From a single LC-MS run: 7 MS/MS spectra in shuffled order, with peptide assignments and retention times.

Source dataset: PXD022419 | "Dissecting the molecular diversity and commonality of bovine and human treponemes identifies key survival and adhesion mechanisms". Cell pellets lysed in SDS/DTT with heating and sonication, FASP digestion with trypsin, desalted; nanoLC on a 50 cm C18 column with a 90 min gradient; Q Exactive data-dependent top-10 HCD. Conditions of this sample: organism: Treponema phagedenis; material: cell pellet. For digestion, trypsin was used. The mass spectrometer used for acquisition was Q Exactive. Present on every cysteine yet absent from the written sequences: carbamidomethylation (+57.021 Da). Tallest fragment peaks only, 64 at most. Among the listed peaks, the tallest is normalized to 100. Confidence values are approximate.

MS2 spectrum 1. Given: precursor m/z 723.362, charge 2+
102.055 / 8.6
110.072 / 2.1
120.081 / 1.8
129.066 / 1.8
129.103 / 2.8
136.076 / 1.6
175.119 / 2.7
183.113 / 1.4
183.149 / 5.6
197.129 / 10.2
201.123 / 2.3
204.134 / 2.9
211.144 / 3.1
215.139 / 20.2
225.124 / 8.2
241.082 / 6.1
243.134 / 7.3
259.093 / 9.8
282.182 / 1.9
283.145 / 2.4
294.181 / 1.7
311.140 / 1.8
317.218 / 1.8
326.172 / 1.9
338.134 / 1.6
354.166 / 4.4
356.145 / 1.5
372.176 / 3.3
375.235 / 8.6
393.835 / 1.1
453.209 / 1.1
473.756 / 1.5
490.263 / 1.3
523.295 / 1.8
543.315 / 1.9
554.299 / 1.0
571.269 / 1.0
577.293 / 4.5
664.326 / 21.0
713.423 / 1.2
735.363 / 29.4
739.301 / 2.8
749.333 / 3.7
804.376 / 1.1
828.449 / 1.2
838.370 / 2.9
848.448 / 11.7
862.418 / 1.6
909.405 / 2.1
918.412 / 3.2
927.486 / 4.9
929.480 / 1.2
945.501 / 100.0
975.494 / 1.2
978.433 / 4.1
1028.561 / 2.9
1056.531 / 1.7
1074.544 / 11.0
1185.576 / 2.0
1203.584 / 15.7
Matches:
1. EIEEPLASSDLSR, 99%
Assigned peaks:
102.055 / 8.6 a1
110.072 / 2.1 ?
120.081 / 1.8 ?
129.066 / 1.8 ?
129.103 / 2.8 ?
136.076 / 1.6 ?
175.119 / 2.7 y1
183.113 / 1.4 internal LS-H2O
183.149 / 5.6 internal PL-CO
197.129 / 10.2 ?
201.123 / 2.3 internal LS
204.134 / 2.9 ?
211.144 / 3.1 internal PL
215.139 / 20.2 a2
225.124 / 8.2 b2-H2O
241.082 / 6.1 internal EE-H2O
243.134 / 7.3 b2
259.093 / 9.8 internal EE
282.182 / 1.9 internal PLA
283.145 / 2.4 ?
294.181 / 1.7 ?
311.140 / 1.8 ?
317.218 / 1.8 ?
326.172 / 1.9 ?
338.134 / 1.6 internal EEP-H2O
354.166 / 4.4 b3-H2O
356.145 / 1.5 internal EEP
372.176 / 3.3 b3
375.235 / 8.6 y3
393.835 / 1.1 ?
453.209 / 1.1 ?
473.756 / 1.5 ?
490.263 / 1.3 y4
523.295 / 1.8 ?
543.315 / 1.9 ?
554.299 / 1.0 ?
571.269 / 1.0 internal PLASSD
577.293 / 4.5 y5
664.326 / 21.0 y6
713.423 / 1.2 ?
735.363 / 29.4 y7
739.301 / 2.8 ?
749.333 / 3.7 ?
804.376 / 1.1 ?
828.449 / 1.2 ?
838.370 / 2.9 ?
848.448 / 11.7 y8
862.418 / 1.6 ?
909.405 / 2.1 ?
918.412 / 3.2 ?
927.486 / 4.9 y9-H2O
929.480 / 1.2 ?
945.501 / 100.0 y9
975.494 / 1.2 ?
978.433 / 4.1 ?
1028.561 / 2.9 ?
1056.531 / 1.7 y10-H2O
1074.544 / 11.0 y10
1185.576 / 2.0 y11-H2O
1203.584 / 15.7 y11
tR = 44.5 min

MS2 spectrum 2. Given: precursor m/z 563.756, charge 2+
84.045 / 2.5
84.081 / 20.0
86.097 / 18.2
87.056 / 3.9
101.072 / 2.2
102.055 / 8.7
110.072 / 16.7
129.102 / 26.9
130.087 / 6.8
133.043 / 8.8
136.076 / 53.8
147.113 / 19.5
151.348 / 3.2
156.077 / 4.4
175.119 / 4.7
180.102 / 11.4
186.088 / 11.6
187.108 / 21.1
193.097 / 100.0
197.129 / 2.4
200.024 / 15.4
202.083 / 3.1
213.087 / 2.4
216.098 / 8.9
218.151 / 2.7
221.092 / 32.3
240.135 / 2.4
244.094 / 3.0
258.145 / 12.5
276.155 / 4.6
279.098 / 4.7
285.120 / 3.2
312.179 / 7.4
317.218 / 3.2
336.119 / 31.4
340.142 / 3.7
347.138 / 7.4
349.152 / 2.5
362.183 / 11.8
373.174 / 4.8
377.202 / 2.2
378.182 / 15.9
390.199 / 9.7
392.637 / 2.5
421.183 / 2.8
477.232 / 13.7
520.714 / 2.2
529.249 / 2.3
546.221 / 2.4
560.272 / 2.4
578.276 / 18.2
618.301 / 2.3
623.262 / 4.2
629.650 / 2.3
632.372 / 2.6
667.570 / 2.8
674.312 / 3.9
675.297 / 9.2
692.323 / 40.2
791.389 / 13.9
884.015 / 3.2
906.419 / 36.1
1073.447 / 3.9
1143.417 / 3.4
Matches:
1. GYDVNTSNEK, 99%
Assigned peaks:
84.045 / 2.5 imm(E-H2O)
84.081 / 20.0 imm(K-NH3)
86.097 / 18.2 ?
87.056 / 3.9 imm(N)
101.072 / 2.2 ?
102.055 / 8.7 imm(E)
110.072 / 16.7 ?
129.102 / 26.9 y1-H2O
130.087 / 6.8 y1-NH3
133.043 / 8.8 ?
136.076 / 53.8 imm(Y)
147.113 / 19.5 y1
151.348 / 3.2 ?
156.077 / 4.4 ?
175.119 / 4.7 ?
180.102 / 11.4 ?
186.088 / 11.6 ?
187.108 / 21.1 ?
193.097 / 100.0 a2
197.129 / 2.4 ?
200.024 / 15.4 ?
202.083 / 3.1 internal SN
213.087 / 2.4 ?
216.098 / 8.9 internal NT
218.151 / 2.7 ?
221.092 / 32.3 b2
240.135 / 2.4 ?
244.094 / 3.0 internal NE
258.145 / 12.5 y2-H2O
276.155 / 4.6 y2
279.098 / 4.7 internal YD
285.120 / 3.2 ?
312.179 / 7.4 ?
317.218 / 3.2 ?
336.119 / 31.4 b3
340.142 / 3.7 ?
347.138 / 7.4 ?
349.152 / 2.5 ?
362.183 / 11.8 ?
373.174 / 4.8 y3-NH3
377.202 / 2.2 ?
378.182 / 15.9 ?
390.199 / 9.7 y3
392.637 / 2.5 ?
421.183 / 2.8 ?
477.232 / 13.7 y4
520.714 / 2.2 ?
529.249 / 2.3 ?
546.221 / 2.4 ?
560.272 / 2.4 y5-H2O
578.276 / 18.2 y5
618.301 / 2.3 ?
623.262 / 4.2 ?
629.650 / 2.3 ?
632.372 / 2.6 ?
667.570 / 2.8 ?
674.312 / 3.9 y6-H2O
675.297 / 9.2 y6-NH3
692.323 / 40.2 y6
791.389 / 13.9 y7
884.015 / 3.2 ?
906.419 / 36.1 y8
1073.447 / 3.9 ?
1143.417 / 3.4 ?
tR = 21.2 min

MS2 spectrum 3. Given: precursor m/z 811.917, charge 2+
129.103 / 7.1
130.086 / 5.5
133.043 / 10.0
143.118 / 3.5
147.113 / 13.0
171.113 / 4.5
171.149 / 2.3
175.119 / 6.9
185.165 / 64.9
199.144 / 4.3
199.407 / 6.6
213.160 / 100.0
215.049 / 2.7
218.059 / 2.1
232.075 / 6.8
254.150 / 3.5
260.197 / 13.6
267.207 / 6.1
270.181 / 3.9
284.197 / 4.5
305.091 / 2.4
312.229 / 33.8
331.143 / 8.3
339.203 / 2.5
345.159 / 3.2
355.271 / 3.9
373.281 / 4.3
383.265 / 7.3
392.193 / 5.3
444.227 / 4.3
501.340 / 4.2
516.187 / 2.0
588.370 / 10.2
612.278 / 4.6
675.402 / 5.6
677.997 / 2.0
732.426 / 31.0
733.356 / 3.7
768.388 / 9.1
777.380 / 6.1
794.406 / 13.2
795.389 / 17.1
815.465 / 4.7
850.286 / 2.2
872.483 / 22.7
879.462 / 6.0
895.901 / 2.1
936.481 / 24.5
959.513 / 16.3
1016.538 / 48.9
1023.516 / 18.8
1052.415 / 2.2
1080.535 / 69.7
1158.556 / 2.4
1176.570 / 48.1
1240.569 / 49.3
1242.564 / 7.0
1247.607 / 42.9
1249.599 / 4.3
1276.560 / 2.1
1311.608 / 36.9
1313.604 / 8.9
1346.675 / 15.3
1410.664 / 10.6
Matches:
1. IVVACGSGM[Oxidation]GSSQIIK, 99%
Assigned peaks:
129.103 / 7.1 y1-H2O
130.086 / 5.5 y1-NH3
133.043 / 10.0 imm(C(cam))
143.118 / 3.5 internal VA-CO
147.113 / 13.0 y1
171.113 / 4.5 internal VA
171.149 / 2.3 internal VV-CO
175.119 / 6.9 ?
185.165 / 64.9 a2
199.144 / 4.3 internal VV
199.407 / 6.6 ?
213.160 / 100.0 b2
215.049 / 2.7 ?
218.059 / 2.1 internal CG
232.075 / 6.8 internal AC
254.150 / 3.5 ?
260.197 / 13.6 y2
267.207 / 6.1 ?
270.181 / 3.9 internal VVA
284.197 / 4.5 ?
305.091 / 2.4 internal CGS
312.229 / 33.8 b3
331.143 / 8.3 internal VAC
339.203 / 2.5 ?
345.159 / 3.2 ?
355.271 / 3.9 y3-H2O
373.281 / 4.3 y3
383.265 / 7.3 b4
392.193 / 5.3 ?
444.227 / 4.3 ?
501.340 / 4.2 y4
516.187 / 2.0 ?
588.370 / 10.2 y5
612.278 / 4.6 y12-NH3++
675.402 / 5.6 y6
677.997 / 2.0 ?
732.426 / 31.0 y7
733.356 / 3.7 ?
768.388 / 9.1 ?
777.380 / 6.1 ?
794.406 / 13.2 ?
795.389 / 17.1 ?
815.465 / 4.7 y8-CH4SO
850.286 / 2.2 ?
872.483 / 22.7 y9-CH4SO
879.462 / 6.0 y8
895.901 / 2.1 ?
936.481 / 24.5 y9
959.513 / 16.3 y10-CH4SO
1016.538 / 48.9 y11-CH4SO
1023.516 / 18.8 y10
1052.415 / 2.2 ?
1080.535 / 69.7 y11
1158.556 / 2.4 ?
1176.570 / 48.1 y12-CH4SO
1240.569 / 49.3 y12
1242.564 / 7.0 ?
1247.607 / 42.9 y13-CH4SO
1249.599 / 4.3 ?
1276.560 / 2.1 ?
1311.608 / 36.9 y13
1313.604 / 8.9 ?
1346.675 / 15.3 y14-CH4SO
1410.664 / 10.6 y14
tR = 37.2 min

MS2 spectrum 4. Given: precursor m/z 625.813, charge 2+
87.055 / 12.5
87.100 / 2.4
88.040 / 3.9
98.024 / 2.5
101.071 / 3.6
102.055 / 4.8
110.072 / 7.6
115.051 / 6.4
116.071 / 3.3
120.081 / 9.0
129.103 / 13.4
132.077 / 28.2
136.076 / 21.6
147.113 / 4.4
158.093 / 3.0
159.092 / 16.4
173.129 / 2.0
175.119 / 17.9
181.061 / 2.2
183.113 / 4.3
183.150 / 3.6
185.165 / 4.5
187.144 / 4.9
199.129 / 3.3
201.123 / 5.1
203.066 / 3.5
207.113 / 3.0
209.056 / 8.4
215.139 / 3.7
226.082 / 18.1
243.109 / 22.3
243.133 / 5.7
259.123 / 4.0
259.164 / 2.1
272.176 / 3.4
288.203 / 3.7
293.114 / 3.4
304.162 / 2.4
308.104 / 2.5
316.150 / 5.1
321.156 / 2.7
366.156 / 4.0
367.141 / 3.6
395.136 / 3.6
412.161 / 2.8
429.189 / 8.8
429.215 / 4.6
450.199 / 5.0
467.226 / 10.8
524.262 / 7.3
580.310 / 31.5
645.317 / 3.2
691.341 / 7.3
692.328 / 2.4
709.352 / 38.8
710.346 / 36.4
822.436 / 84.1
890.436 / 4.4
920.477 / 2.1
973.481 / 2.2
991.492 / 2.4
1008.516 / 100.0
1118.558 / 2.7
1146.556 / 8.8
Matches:
1. NQWLELYER, 99%
Assigned peaks:
87.055 / 12.5 a1
87.100 / 2.4 ?
88.040 / 3.9 ?
98.024 / 2.5 ?
101.071 / 3.6 imm(Q)
102.055 / 4.8 imm(E)
110.072 / 7.6 ?
115.051 / 6.4 ?
116.071 / 3.3 ?
120.081 / 9.0 ?
129.103 / 13.4 ?
132.077 / 28.2 ?
136.076 / 21.6 imm(Y)
147.113 / 4.4 ?
158.093 / 3.0 y1-NH3
159.092 / 16.4 imm(W)
173.129 / 2.0 ?
175.119 / 17.9 y1
181.061 / 2.2 ?
183.113 / 4.3 ?
183.150 / 3.6 ?
185.165 / 4.5 ?
187.144 / 4.9 ?
199.129 / 3.3 ?
201.123 / 5.1 ?
203.066 / 3.5 ?
207.113 / 3.0 ?
209.056 / 8.4 ?
215.139 / 3.7 internal LE-CO
226.082 / 18.1 b2-NH3
243.109 / 22.3 b2
243.133 / 5.7 internal LE
259.123 / 4.0 ?
259.164 / 2.1 ?
272.176 / 3.4 ?
288.203 / 3.7 ?
293.114 / 3.4 internal YE
304.162 / 2.4 y2
308.104 / 2.5 ?
316.150 / 5.1 ?
321.156 / 2.7 ?
366.156 / 4.0 ?
367.141 / 3.6 ?
395.136 / 3.6 ?
412.161 / 2.8 b3-NH3
429.189 / 8.8 b3
429.215 / 4.6 internal WLE
450.199 / 5.0 y3-NH3
467.226 / 10.8 y3
524.262 / 7.3 b4-H2O
580.310 / 31.5 y4
645.317 / 3.2 ?
691.341 / 7.3 y5-H2O
692.328 / 2.4 y5-NH3
709.352 / 38.8 y5
710.346 / 36.4 ?
822.436 / 84.1 y6
890.436 / 4.4 ?
920.477 / 2.1 ?
973.481 / 2.2 ?
991.492 / 2.4 y7-NH3
1008.516 / 100.0 y7
1118.558 / 2.7 y8-H2O
1146.556 / 8.8 ?
tR = 56.6 min

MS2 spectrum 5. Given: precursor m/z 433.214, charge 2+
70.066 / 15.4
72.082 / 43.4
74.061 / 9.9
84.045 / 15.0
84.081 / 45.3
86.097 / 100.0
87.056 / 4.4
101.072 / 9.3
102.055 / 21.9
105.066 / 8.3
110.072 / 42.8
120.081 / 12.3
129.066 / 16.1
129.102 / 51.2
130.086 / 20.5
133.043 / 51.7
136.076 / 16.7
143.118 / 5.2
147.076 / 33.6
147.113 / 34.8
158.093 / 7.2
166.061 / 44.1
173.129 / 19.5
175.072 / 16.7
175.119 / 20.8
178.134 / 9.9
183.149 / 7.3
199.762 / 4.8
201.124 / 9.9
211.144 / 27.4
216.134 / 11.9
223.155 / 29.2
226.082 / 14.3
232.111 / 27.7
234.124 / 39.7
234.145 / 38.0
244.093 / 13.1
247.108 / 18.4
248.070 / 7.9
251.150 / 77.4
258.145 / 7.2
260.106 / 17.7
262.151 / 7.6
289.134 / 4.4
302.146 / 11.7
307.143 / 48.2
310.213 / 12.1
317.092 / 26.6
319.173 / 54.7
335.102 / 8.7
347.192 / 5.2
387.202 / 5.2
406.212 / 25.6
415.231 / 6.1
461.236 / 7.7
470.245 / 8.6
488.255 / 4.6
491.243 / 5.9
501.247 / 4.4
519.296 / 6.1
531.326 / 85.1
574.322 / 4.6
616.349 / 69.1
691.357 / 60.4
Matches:
1. SSCVLGSR, 98%
Assigned peaks:
70.066 / 15.4 ?
72.082 / 43.4 imm(V)
74.061 / 9.9 ?
84.045 / 15.0 ?
84.081 / 45.3 ?
86.097 / 100.0 imm(L/I)
87.056 / 4.4 ?
101.072 / 9.3 ?
102.055 / 21.9 ?
105.066 / 8.3 ?
110.072 / 42.8 ?
120.081 / 12.3 ?
129.066 / 16.1 ?
129.102 / 51.2 ?
130.086 / 20.5 ?
133.043 / 51.7 imm(C(cam))
136.076 / 16.7 ?
143.118 / 5.2 ?
147.076 / 33.6 a2
147.113 / 34.8 ?
158.093 / 7.2 y1-NH3
166.061 / 44.1 ?
173.129 / 19.5 ?
175.072 / 16.7 b2
175.119 / 20.8 y1
178.134 / 9.9 ?
183.149 / 7.3 ?
199.762 / 4.8 ?
201.124 / 9.9 ?
211.144 / 27.4 ?
216.134 / 11.9 ?
223.155 / 29.2 ?
226.082 / 14.3 ?
232.111 / 27.7 ?
234.124 / 39.7 ?
234.145 / 38.0 ?
244.093 / 13.1 ?
247.108 / 18.4 ?
248.070 / 7.9 ?
251.150 / 77.4 ?
258.145 / 7.2 internal LGS
260.106 / 17.7 ?
262.151 / 7.6 y2
289.134 / 4.4 ?
302.146 / 11.7 y3-NH3
307.143 / 48.2 ?
310.213 / 12.1 ?
317.092 / 26.6 b3-H2O
319.173 / 54.7 y3
335.102 / 8.7 b3
347.192 / 5.2 ?
387.202 / 5.2 ?
406.212 / 25.6 ?
415.231 / 6.1 y4-NH3
461.236 / 7.7 ?
470.245 / 8.6 ?
488.255 / 4.6 ?
491.243 / 5.9 ?
501.247 / 4.4 ?
519.296 / 6.1 ?
531.326 / 85.1 y5
574.322 / 4.6 ?
616.349 / 69.1 ?
691.357 / 60.4 y6
tR = 22.1 min

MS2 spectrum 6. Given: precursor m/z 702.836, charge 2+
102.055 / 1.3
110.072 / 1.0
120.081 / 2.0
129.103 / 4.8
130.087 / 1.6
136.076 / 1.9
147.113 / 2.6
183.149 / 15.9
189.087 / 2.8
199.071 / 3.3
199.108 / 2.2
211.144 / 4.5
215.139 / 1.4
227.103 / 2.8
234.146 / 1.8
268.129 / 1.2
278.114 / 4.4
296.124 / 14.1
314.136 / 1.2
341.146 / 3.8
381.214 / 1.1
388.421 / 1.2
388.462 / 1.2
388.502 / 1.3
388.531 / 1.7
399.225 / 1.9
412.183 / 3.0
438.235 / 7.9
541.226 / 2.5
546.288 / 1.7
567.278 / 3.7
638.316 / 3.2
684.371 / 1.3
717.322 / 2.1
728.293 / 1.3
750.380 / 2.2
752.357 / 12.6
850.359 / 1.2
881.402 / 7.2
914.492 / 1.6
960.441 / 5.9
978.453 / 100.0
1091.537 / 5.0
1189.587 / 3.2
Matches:
1. ESPLPENAEGFSK, 99%
Assigned peaks:
102.055 / 1.3 a1
110.072 / 1.0 ?
120.081 / 2.0 imm(F)
129.103 / 4.8 y1-H2O
130.087 / 1.6 y1-NH3
136.076 / 1.9 ?
147.113 / 2.6 y1
183.149 / 15.9 internal PL-CO
189.087 / 2.8 a2
199.071 / 3.3 b2-H2O
199.108 / 2.2 internal PE-CO
211.144 / 4.5 internal PL
215.139 / 1.4 ?
227.103 / 2.8 internal PE
234.146 / 1.8 y2
268.129 / 1.2 ?
278.114 / 4.4 ?
296.124 / 14.1 b3-H2O
314.136 / 1.2 b3
341.146 / 3.8 internal PEN
381.214 / 1.1 y3
388.421 / 1.2 ?
388.462 / 1.2 ?
388.502 / 1.3 ?
388.531 / 1.7 ?
399.225 / 1.9 ?
412.183 / 3.0 internal PENA
438.235 / 7.9 y4
541.226 / 2.5 internal PENAE
546.288 / 1.7 ?
567.278 / 3.7 y5
638.316 / 3.2 y6
684.371 / 1.3 ?
717.322 / 2.1 ?
728.293 / 1.3 ?
750.380 / 2.2 ?
752.357 / 12.6 y7
850.359 / 1.2 ?
881.402 / 7.2 y8
914.492 / 1.6 ?
960.441 / 5.9 y9-H2O
978.453 / 100.0 y9
1091.537 / 5.0 y10
1189.587 / 3.2 ?
tR = 40.8 min

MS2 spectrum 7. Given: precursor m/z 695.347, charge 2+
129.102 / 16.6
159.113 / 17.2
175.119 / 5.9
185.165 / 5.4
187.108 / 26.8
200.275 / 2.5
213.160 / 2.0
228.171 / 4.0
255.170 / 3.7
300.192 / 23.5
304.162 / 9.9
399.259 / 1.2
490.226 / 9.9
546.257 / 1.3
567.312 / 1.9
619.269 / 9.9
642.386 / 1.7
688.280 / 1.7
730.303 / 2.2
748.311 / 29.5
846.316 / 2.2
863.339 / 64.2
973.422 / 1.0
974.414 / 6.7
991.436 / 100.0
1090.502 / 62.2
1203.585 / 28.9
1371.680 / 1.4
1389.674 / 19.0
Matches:
1. SVIVKDEEGEER, 99%
Assigned peaks:
129.102 / 16.6 ?
159.113 / 17.2 a2
175.119 / 5.9 y1
185.165 / 5.4 internal VI-CO
187.108 / 26.8 b2
200.275 / 2.5 ?
213.160 / 2.0 internal VI
228.171 / 4.0 internal VK
255.170 / 3.7 ?
300.192 / 23.5 b3
304.162 / 9.9 y2
399.259 / 1.2 b4
490.226 / 9.9 y4
546.257 / 1.3 ?
567.312 / 1.9 ?
619.269 / 9.9 y5
642.386 / 1.7 b6
688.280 / 1.7 ?
730.303 / 2.2 y6-H2O
748.311 / 29.5 y6
846.316 / 2.2 y7-NH3
863.339 / 64.2 y7
973.422 / 1.0 y8-H2O
974.414 / 6.7 y8-NH3
991.436 / 100.0 y8
1090.502 / 62.2 y9
1203.585 / 28.9 y10
1371.680 / 1.4 ?
1389.674 / 19.0 ?
tR = 22.0 min